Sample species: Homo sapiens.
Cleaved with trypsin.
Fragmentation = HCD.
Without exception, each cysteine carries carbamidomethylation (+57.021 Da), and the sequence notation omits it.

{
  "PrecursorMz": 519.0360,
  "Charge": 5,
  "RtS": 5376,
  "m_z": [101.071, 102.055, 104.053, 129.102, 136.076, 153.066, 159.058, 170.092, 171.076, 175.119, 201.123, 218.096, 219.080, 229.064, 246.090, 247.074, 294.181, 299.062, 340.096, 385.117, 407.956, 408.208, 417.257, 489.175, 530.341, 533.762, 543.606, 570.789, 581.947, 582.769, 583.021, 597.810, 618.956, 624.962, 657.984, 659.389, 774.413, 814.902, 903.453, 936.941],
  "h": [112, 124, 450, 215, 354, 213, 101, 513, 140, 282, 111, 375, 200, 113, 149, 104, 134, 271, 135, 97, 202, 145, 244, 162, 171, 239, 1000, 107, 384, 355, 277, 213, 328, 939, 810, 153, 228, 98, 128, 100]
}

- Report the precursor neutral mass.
  2590.144 Da, from (m/z − 1.00728) × 5.

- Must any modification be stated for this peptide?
  Yes. Mods: deamidation on N11.

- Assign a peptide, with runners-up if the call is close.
  NMQDMVEDYRN(deam)KYEDEINKR 99%

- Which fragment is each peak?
  543.606 y(12)+++ | 624.962 y(14)+++ | 657.984 y(15)+++ | 104.053 Imm-M | 581.947 y(13)+++ | 218.096 a(2)+ | 136.076 Imm-Y | 175.119 y(1)+ | 417.257 y(3)+ | 533.762 y(8)++ | 774.413 y(6)+ | 597.810 y(9)++ | 219.080 internal-DM-CO | 530.341 y(4)+ | 489.175 b(4)+ | 659.389 y(5)+ | 246.090 b(2)+ | 903.453 y(7)+ | 102.055 Imm-E | 229.064 b(2)-NH3+ | 101.071 Imm-Q | 247.074 internal-DM | 936.941 y(14)++ | 814.902 y(12)++

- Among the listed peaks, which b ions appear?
  b2 and b4.

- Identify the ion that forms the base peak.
  m/z 543.606 = y(12)+++; the last 12 residues (YRNKYEDEINKR), charge 3+.